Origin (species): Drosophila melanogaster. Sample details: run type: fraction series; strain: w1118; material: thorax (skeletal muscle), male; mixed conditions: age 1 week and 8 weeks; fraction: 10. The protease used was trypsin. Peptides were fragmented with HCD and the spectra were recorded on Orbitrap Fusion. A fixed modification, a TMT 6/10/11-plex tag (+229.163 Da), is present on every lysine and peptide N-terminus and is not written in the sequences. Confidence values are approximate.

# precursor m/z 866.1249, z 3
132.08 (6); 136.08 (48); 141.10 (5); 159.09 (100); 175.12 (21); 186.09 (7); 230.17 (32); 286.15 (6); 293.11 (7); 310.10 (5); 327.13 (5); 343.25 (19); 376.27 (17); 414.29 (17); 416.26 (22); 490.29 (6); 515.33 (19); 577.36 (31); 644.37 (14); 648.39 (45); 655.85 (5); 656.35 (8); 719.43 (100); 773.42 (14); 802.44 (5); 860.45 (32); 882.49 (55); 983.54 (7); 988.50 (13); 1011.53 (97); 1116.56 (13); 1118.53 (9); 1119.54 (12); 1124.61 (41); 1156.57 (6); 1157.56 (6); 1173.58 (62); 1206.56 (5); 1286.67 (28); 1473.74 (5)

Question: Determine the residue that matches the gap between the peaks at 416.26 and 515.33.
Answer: The difference is 99.07, which corresponds to valine (V), residue mass 99.07.

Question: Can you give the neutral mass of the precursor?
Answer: Using (m/z − 1.00728) × 3, the mass is 2595.353 Da.

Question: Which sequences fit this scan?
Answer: LAYAAYELWLGQQSEEVLQR
Confidence: firm

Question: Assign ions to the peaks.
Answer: 719.43 is b5, 159.09 is imm(W), 1011.53 is b7, 1173.58 is y10, 882.49 is b6, 136.08 is imm(Y), 648.39 is b4, 1124.61 is b8, 230.17 is tag ion, 860.45 is y7, 577.36 is b3, 1286.67 is y11, 416.26 is y3, 175.12 is y1, 515.33 is y4, 343.25 is b1, 414.29 is b2, 773.42 is y6, 644.37 is y5, 988.50 is y8, 1116.56 is y9, 983.54 is a7, 293.11 is internal-YE, 186.09 is internal-GQ, 1157.56 is y10-NH3 M+1, 1156.57 is y10-NH3, 286.15 is y2-NH3